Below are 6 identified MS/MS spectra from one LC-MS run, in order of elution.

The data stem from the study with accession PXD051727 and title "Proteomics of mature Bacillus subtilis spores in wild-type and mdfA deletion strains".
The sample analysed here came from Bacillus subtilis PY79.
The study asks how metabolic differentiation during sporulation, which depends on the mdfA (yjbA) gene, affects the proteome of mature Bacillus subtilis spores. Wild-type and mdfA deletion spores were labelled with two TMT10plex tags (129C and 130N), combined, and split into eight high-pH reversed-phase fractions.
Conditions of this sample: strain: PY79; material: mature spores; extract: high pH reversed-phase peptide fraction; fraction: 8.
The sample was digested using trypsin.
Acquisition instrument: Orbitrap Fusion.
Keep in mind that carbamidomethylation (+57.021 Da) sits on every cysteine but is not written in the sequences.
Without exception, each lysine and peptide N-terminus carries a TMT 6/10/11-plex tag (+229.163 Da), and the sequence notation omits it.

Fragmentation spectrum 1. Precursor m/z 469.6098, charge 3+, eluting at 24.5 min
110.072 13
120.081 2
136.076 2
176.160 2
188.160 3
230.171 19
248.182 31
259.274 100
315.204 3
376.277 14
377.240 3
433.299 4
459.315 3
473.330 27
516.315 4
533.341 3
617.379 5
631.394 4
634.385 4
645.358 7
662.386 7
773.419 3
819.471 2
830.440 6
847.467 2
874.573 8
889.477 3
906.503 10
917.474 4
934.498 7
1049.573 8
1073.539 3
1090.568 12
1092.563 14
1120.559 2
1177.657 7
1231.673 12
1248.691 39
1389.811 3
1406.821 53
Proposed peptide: FREQGSPK
How sure: 0.99
Also possible: none close
Elemental formula: C57[13C]8H105N15[15N]2O17; Share of listed intensity explained: 40%; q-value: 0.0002
What each peak is:
  120.081 imm F
  230.171 whole tag
  376.277 y1
  377.240 b1
  473.330 y2
  516.315 b2-NH3
  533.341 b2
  617.379 y4
  634.385 a3
  645.358 b3-NH3
  662.386 b3
  773.419 b4-NH3
  819.471 a5
  830.440 b5-NH3
  847.467 b5
  906.503 a6
  917.474 b6-NH3
  934.498 b6
  1406.821 parent

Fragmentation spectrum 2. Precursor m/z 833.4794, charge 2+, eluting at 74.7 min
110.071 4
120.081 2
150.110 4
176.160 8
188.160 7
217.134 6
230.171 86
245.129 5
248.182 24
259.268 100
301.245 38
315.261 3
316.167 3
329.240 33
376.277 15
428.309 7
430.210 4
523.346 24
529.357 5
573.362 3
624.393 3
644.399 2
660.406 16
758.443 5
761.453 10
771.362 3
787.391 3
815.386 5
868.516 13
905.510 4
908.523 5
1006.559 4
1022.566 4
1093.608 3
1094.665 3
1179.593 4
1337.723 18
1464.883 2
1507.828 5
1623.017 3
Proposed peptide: VPFANFTHFK
How sure: 0.99
Also possible: none close
Elemental formula: C76[13C]8H122N16[15N]2O17; Share of listed intensity explained: 57%; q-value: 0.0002
What each peak is:
  110.071 imm H
  120.081 imm F
  230.171 whole tag
  301.245 a1
  316.167 PFA internal
  329.240 b1
  376.277 y1
  430.210 PFAN internal
  523.346 y2
  573.362 b3
  644.399 b4
  660.406 y3
  758.443 b5
  761.453 y4
  905.510 b6
  908.523 y5
  1006.559 b7
  1022.566 y6
  1093.608 y7
  1337.723 y9

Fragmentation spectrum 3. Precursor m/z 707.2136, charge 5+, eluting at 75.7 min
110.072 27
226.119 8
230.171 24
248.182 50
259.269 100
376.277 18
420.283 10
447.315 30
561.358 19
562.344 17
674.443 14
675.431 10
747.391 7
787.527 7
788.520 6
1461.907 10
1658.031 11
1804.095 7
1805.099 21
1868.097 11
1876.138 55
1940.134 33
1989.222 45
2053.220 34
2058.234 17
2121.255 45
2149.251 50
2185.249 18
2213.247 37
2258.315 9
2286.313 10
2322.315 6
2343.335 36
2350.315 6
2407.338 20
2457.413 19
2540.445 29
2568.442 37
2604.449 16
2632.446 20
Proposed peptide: AFM[Oxidation]TDKKPVFAICHGPQLLINAK
How sure: 0.99
Also possible: none close
Elemental formula: C151[13C]16H271N35[15N]4O39S2; Share of listed intensity explained: 65%; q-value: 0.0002
What each peak is:
  110.072 imm H
  230.171 whole tag
  376.277 y1
  420.283 a2
  447.315 y2
  561.358 y3
  674.443 y4
  747.391 b5-CH4SO
  787.527 y5
  1461.907 b7-CH4SO
  1658.031 b9-CH4SO
  1805.099 b10-CH4SO
  1876.138 b11-CH4SO
  1940.134 b11
  1989.222 b12-CH4SO
  2053.220 b12
  2149.251 b13-CH4SO
  2185.249 a13
  2213.247 b13
  2286.313 b14-CH4SO
  2322.315 a14
  2343.335 b15-CH4SO
  2350.315 b14
  2407.338 b15
  2568.442 b17-CH4SO
  2604.449 a17
  2632.446 b17

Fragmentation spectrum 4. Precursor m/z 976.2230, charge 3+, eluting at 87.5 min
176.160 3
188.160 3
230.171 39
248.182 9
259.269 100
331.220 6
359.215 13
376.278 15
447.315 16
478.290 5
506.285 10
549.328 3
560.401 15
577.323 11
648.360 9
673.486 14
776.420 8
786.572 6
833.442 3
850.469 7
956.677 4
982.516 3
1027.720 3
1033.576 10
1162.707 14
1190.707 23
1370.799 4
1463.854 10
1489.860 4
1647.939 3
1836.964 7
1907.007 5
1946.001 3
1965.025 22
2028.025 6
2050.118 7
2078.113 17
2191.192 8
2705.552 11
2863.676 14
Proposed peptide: EFAAQGKPM[Oxidation]FGTCAGLIILAK
How sure: 0.99
Also possible: none close
Elemental formula: C125[13C]12H223N28[15N]3O34S2; Share of listed intensity explained: 49%; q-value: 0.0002
What each peak is:
  230.171 whole tag
  331.220 a1
  359.215 b1
  376.278 y1
  447.315 y2
  478.290 a2
  506.285 b2
  549.328 a3
  560.401 y3
  577.323 b3
  648.360 b4
  673.486 y4
  776.420 b5
  786.572 y5
  833.442 b6
  956.677 y7
  1027.720 y8
  1162.707 a7
  1190.707 b7
  1370.799 b9-CH4SO
  1907.007 b14-CH4SO
  2028.025 b15

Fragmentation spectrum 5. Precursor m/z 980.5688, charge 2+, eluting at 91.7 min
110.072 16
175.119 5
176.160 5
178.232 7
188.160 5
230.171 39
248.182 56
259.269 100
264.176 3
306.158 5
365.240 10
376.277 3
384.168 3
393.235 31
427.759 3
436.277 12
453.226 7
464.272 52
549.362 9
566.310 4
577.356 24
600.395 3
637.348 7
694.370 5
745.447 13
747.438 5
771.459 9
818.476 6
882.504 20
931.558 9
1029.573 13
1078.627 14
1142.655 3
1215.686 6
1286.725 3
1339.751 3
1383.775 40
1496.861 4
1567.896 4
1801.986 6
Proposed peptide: YALPAHFIAGILTTSR
How sure: 0.99
Also possible: none close
Elemental formula: C89[13C]4H147N22[15N]O23; Share of listed intensity explained: 55%; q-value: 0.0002
What each peak is:
  110.072 imm H
  175.119 y1
  230.171 whole tag
  306.158 PAH internal
  365.240 a1
  393.235 b1
  436.277 a2
  453.226 PAHF internal
  464.272 b2
  549.362 a3
  566.310 PAHFI internal
  577.356 b3
  637.348 PAHFIA internal
  745.447 b5
  747.438 y7
  818.476 y8
  882.504 b6
  931.558 y9
  1029.573 b7
  1078.627 y10
  1142.655 b8
  1215.686 y11
  1286.725 y12
  1567.896 y15

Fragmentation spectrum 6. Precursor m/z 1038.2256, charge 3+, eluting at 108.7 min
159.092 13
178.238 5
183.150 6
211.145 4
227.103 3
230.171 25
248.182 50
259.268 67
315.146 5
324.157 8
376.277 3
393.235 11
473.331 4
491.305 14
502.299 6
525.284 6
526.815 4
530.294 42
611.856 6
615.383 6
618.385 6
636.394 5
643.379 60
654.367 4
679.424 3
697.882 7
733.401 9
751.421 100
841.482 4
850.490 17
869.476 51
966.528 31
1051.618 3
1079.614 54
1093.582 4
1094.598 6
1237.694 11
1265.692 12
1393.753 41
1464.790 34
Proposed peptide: YHLPEPLWQAIVNTQGWVPYKD
How sure: 0.99
Also possible: none close
Elemental formula: C143[13C]8H220N32[15N]2O37; Share of listed intensity explained: 77%; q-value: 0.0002
What each peak is:
  159.092 imm W
  183.150 LP-CO internal
  211.145 LP internal
  227.103 PE internal
  230.171 whole tag
  315.146 WQ internal
  324.157 PEP internal
  393.235 b1
  491.305 y2
  502.299 a2
  525.284 PLWQ internal
  530.294 b2
  615.383 a3
  618.385 PYK internal
  643.379 b3
  654.367 y3
  751.421 y4
  841.482 a5
  850.490 y5
  869.476 b5
  966.528 b6
  1051.618 a7
  1079.614 b7
  1093.582 y7
  1237.694 a8
  1265.692 b8
  1393.753 b9
  1464.790 b10